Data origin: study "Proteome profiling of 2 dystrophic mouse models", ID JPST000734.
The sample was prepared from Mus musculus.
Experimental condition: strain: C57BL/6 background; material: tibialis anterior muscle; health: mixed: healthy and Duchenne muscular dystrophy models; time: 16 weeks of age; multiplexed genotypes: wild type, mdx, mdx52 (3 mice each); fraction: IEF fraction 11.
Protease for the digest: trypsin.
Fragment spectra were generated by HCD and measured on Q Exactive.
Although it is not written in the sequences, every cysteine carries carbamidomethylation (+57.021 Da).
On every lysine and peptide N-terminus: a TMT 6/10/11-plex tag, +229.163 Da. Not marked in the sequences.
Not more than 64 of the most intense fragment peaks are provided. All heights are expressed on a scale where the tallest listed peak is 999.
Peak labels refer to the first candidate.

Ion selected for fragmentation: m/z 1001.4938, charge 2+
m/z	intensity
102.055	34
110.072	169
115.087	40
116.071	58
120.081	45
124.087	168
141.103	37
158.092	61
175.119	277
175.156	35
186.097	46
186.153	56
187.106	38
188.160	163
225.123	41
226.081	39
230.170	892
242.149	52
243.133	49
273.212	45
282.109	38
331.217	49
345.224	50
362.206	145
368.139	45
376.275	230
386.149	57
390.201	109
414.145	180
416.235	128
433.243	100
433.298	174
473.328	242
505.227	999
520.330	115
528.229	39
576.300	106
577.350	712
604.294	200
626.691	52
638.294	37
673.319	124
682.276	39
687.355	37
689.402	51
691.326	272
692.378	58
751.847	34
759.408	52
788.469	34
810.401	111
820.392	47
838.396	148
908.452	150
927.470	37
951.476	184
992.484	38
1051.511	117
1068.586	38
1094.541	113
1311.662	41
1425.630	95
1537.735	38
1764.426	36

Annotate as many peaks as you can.
376.275: y1, 433.298: y2, 520.330: y3, 577.350: y4, 692.378: y5, 908.452: y7, 1051.511: y8, 1311.662: y10, 390.201: b1, 505.227: b2, 604.294: b3, 691.326: b4, 838.396: b5, 951.476: b6, 1094.541: b7, 1425.630: b10, 673.319: b4-H2O, 820.392: b5-H2O, 362.206: a1, 576.300: a3, 810.401: a5, 992.484: precursor-H2O++, 187.106: VS internal, 102.055: immonium E, 120.081: immonium F, 230.170: tag ion

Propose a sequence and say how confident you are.
CDVSFLE(+14.02)SEDGSGK (90%)